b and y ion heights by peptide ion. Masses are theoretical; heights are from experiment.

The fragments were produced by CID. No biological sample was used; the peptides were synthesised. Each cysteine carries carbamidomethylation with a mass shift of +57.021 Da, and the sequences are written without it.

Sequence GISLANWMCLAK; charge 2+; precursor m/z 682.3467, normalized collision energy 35
218.15 [6] "y2"
258.14 [7] "b3"
331.23 [9] "y3"
371.23 [4] "b4"
404.70 [1] "y6++"
442.27 [17] "b5"
461.72 [3] "y7++"
491.26 [65] "y4"
497.24 [4] "y8++"
553.78 [14] "y9++"
556.31 [10] "b6"
597.29 [85] "y10++"
622.31 [55] "y5"
653.84 [53] "y11++"
742.39 [11] "b7"
808.38 [52] "y6"
873.43 [18] "b8"
922.43 [100] "y7"
993.46 [84] "y8"
1033.46 [7] "b9"
1106.55 [15] "y9"
1146.54 [14] "b10"
1193.58 [20] "y10"
1217.58 [53] "b11"

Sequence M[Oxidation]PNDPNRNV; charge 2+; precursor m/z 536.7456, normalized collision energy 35
232.13 [6] "y2"
245.10 [15] "b2"
300.17 [3] "y5++"
359.14 [6] "b3"
388.23 [6] "y3"
414.70 [6] "y7++"
421.18 [9] "b7++"
463.23 [9] "y8++"
474.17 [59] "b4"
478.21 [44] "b8++"
502.27 [3] "y4"
599.33 [100] "y5"
714.35 [26] "y6"
828.40 [24] "y7"
841.36 [9] "b7"
925.45 [3] "y8"

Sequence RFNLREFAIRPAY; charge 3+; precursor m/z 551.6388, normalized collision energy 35
182.08 [19] "y1"
253.12 [12] "y2"
344.21 [62] "b5++"
350.17 [25] "y3"
408.73 [44] "b6++"
418.22 [25] "b3"
419.23 [6] "y7++"
482.26 [75] "b7++"
506.27 [25] "y4"
517.78 [38] "b8++"
531.30 [31] "b4"
574.32 [31] "b9++"
618.35 [25] "y10++"
619.36 [50] "y5"
652.37 [31] "b10++"
675.37 [38] "y11++"
690.39 [56] "y6"
748.90 [100] "y12++"
837.46 [50] "y7"
966.50 [38] "y8"

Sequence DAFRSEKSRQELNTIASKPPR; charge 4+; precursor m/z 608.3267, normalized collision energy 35
175.12 [4] "y1"
185.12 [1] "y3++"
187.07 [2] "b2"
249.16 [2] "y4++"
272.17 [3] "y2"
292.68 [5] "y5++"
328.20 [12] "y6++"
353.66 [2] "b6++"
369.22 [55] "y3"
384.74 [4] "y7++"
402.54 [1] "b10+++"
435.26 [2] "y8++"
483.25 [3] "b12+++"
490.24 [5] "b4"
492.29 [2] "y9++"
497.32 [13] "y4"
503.95 [2] "y13+++"
521.26 [12] "b13+++"
539.28 [6] "b9++"
548.83 [53] "y10++"
554.94 [23] "b14+++"
575.66 [25] "y15+++"
577.27 [29] "b5"
584.35 [55] "y5"
592.64 [8] "b15+++"
603.30 [3] "b10++"
616.32 [2] "b16+++"
645.33 [3] "b17+++"
647.69 [5] "y17+++"
655.39 [100] "y6"
667.83 [12] "b11++"
677.38 [8] "y12++"
688.03 [13] "b18+++"
699.72 [5] "y18+++"
706.32 [11] "b6"
720.38 [3] "b19+++"
724.37 [11] "b12++"
748.75 [9] "y19+++"
752.73 [4] "b20+++"
755.43 [2] "y13++"
768.47 [11] "y7"
772.42 [5] "y20+++"
781.39 [30] "b13++"
798.94 [3] "y14++"
831.91 [64] "b14++"
834.41 [5] "b7"
869.52 [2] "y8"
888.46 [34] "b15++"
923.97 [44] "b16++"
967.49 [17] "b17++"
1031.54 [3] "b18++"

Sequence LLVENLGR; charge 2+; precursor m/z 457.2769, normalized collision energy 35
227.18 [54] "b2"
232.14 [8] "y2"
326.24 [11] "b3"
344.19 [18] "y6++"
345.22 [5] "y3"
400.73 [9] "y7++"
459.27 [4] "y4"
569.33 [2] "b5"
588.31 [44] "y5"
682.41 [2] "b6"
687.38 [100] "y6"
739.43 [2] "b7"
800.46 [6] "y7"